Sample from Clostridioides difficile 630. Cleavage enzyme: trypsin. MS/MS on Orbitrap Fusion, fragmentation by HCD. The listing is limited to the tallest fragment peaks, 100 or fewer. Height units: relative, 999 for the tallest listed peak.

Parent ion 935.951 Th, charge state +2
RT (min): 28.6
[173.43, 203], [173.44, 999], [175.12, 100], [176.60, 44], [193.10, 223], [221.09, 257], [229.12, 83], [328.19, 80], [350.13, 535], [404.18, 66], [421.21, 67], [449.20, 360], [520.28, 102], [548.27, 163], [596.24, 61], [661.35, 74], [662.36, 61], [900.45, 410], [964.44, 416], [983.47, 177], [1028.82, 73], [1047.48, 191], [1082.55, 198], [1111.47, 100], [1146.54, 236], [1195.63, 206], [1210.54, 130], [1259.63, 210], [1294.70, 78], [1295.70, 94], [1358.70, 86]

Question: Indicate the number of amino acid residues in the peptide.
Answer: Length: 16 residues.

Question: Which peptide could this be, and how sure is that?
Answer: GYEVVIVM(+15.99)PETM(+15.99)SVER (99%)

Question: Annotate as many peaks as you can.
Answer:
175.12,y1
193.10,a2
221.09,b2
328.19,int EVV
350.13,b3
449.20,b4
520.28,a5
548.27,b5
661.35,b6
900.45,y8-CH4SO
964.44,y8
1047.48,y9-CH4SO
1111.47,y9
1146.54,y10-CH4SO
1210.54,y10
1259.63,y11-CH4SO
1358.70,y12-CH4SO